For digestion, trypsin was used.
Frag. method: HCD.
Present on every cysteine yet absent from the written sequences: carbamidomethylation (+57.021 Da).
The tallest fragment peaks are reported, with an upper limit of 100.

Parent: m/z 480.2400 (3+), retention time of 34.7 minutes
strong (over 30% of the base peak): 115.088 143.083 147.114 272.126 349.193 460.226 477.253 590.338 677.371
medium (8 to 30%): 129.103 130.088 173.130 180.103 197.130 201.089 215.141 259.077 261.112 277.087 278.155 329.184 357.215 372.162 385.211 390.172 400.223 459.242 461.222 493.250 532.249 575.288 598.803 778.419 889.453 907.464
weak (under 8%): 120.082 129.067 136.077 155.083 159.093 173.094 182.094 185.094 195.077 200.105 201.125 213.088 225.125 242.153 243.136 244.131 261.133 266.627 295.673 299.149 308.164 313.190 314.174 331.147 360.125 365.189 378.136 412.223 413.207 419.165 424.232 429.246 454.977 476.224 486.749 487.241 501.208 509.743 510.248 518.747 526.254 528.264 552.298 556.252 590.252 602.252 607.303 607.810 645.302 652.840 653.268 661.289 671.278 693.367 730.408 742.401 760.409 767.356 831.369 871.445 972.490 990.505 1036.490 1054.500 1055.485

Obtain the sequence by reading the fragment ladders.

Taking the precursor at m/z 480.2400 with its charge of 3+, we get a neutral mass of 1437.698 Da.

y series, read from the C-terminus, beginning at water plus a proton (19.018):
y1 147.114: +128.096 = K
y2 278.155: +131.041 = M
y3 349.193: +71.038 = A
y4 477.253: +128.060 = Q
y5 590.338: +113.085 = L/I
y6 677.371: +87.033 = S
y7 778.419: +101.048 = T
y8 907.464: +129.045 = E
y9 1054.500: +147.036 = M(+15.99)
Gap from the last y ion to MH+: 384.21 = a gap that this step does not resolve

Reading the b ions from the N-terminus, with a proton (1.007) as the start:
b2 143.083: +142.076 = tentatively A + A
b3 272.126: +129.043 = E
b4 385.211: +113.085 = L/I
b5 532.249: +147.038 = M(+15.99)
b6 661.289: +129.040 = E

Combined: (142.076 Da)ELM(ox)ETSLQAMK. These steps give only the mass of each gap. L is written for L/I.

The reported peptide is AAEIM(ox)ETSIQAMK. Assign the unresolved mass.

AA accounts for the 142.076 gap (calc. 142.074).
Its calculated mass is 1437.684 Da, and the precursor gives 1437.698.

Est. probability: 0.99
Fragment annotation: y(1) at 147.114, y(2) at 278.155, y(3) at 349.193, y(4) at 477.253, y(5) at 590.338, y(5) 2+ at 295.673, y(6) at 677.371, y(7) at 778.419, y(8) at 907.464, y(9) at 1054.500, b(2) at 143.083, b(3) at 272.126, b(4) at 385.211, b(5) at 532.249, b(6) at 661.289, y(1)-H2O at 129.103, y(1)-NH3 at 130.088, y(4)-H2O at 459.242, y(4)-NH3 at 460.226, y(7)-H2O at 760.409, y(8)-H2O at 889.453, y(9)-CH4SO at 990.505, y(9)-H2O at 1036.490, y(9)-H2O 2+ at 518.747, y(10)-H2O 2+ at 575.288, b(8)-H2O at 831.369, a(2) at 115.088, a(3) at 244.131, a(4) at 357.215, AE-CO internal at 173.094, SI-CO internal at 173.130, QA internal at 200.105, AE internal at 201.089, SI internal at 201.125, EI-CO internal at 215.141, EI-H2O internal at 225.125, IQ internal at 242.153, EI internal at 243.136, M(ox)E-H2O internal at 259.077, M(ox)E internal at 277.087, IQA internal at 313.190, AEI internal at 314.174, SIQ internal at 329.184, QAM internal at 331.147, M(ox)ET-H2O internal at 360.125, EIM(ox)-H2O internal at 372.162, M(ox)ET internal at 378.136, EIM(ox) internal at 390.172, SIQA internal at 400.223